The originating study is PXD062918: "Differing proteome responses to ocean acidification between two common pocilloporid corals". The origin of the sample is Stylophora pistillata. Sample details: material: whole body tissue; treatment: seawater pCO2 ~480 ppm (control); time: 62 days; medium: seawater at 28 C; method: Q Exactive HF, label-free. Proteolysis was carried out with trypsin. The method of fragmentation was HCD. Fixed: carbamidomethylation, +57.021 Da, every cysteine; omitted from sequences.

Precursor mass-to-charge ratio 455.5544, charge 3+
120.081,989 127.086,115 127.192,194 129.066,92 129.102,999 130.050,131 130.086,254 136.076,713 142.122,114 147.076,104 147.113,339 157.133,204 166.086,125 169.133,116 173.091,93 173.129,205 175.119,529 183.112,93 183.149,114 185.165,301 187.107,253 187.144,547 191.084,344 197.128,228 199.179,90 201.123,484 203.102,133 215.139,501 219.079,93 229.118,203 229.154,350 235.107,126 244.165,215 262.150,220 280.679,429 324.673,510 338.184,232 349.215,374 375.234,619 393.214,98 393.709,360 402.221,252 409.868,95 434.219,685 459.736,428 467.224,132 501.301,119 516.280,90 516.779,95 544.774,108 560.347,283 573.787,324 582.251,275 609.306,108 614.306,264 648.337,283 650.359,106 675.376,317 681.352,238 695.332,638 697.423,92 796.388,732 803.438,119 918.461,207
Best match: M(ox)ADLDQDGKLSR
Estimated probability: 99%
Modified residues: oxidation on M1
Molecular formula: C54H93N17O22S
Calculated monoisotopic mass: 1363.6402 Da
Precursor error: +0.9 ppm
Bonds covered: 10 of 11
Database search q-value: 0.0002
Protein: Reticulocalbin-3 (Calu, A0A2B4SRQ0)
Peak assignments: 434.219 (precursor-CH4SO+++), 375.234 (y3), 175.119 (y1), 280.679 (y5++), 459.736 (y8++), 393.709 (y7-NH3++), 191.084 (a2), 573.787 (y10++), 675.376 (y6), 560.347 (y5), 402.221 (y7++), 262.150 (y2), 918.461 (y8), 803.438 (y7), 609.306 (y11++), 393.214 (y7-H2O++), 516.779 (y9++ iso1), 219.079 (b2), 516.280 (y9++)